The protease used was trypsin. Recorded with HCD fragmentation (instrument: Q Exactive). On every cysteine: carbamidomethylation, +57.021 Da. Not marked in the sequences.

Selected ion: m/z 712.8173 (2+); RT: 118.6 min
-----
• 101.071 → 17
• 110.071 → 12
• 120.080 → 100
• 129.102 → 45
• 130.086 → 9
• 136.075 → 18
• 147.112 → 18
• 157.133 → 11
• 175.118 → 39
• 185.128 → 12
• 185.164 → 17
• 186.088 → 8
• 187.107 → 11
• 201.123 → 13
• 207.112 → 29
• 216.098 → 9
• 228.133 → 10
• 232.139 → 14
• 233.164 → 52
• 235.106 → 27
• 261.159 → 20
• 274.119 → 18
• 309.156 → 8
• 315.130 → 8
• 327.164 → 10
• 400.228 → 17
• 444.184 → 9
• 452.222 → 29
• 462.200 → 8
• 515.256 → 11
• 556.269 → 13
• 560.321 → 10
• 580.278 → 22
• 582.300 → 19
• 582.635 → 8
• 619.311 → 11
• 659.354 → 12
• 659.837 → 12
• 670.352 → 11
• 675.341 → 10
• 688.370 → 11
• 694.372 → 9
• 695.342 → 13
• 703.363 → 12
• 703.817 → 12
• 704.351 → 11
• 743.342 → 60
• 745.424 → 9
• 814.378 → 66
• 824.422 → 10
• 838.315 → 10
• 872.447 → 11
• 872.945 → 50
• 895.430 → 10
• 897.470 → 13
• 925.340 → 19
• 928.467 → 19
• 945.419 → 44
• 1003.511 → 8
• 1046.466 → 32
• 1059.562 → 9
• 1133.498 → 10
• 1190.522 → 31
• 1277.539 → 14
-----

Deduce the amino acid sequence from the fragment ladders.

Converting the precursor at m/z 712.8173 (2+) to neutral mass gives 1423.620 Da.

Take water plus a proton (19.018) as the start and read the y series from the C-terminus:
y1 175.118: +156.100 = R
y2 232.139: +57.021 = G
y4 452.222: +220.083 = a gap (could be G + Y, in either order)
y5 580.278: +128.056 = Q
y6 743.342: +163.064 = Y
y7 814.378: +71.036 = A
y8 945.419: +131.041 = M
y9 1046.466: +101.047 = T
y10 1133.498: +87.032 = S
y11 1190.522: +57.024 = G
y12 1277.539: +87.017 = S
What is left from the last y ion to MH+: 147.09 = F

Together the steps give FSGSTMAYQ[220.083 Da]GR, with each open stretch written as its mass.

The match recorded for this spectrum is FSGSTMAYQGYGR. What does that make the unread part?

220.083 Da is GY, whose residues add up to 220.085.
Peptide mass: 1423.619 Da (calculated).

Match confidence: almost certain, 99%
Fragment assignments:
mz,ion
120.080,imm F
814.378,y7
743.342,y6
945.419,y8
175.118,y1
1046.466,y9
1190.522,y11
452.222,y4
207.112,a2
235.106,b2
580.278,y5
136.075,imm Y
274.119,b3-H2O
101.071,imm Q
1277.539,y12
232.139,y2
1133.498,y10
186.088,int QG
462.200,b5-H2O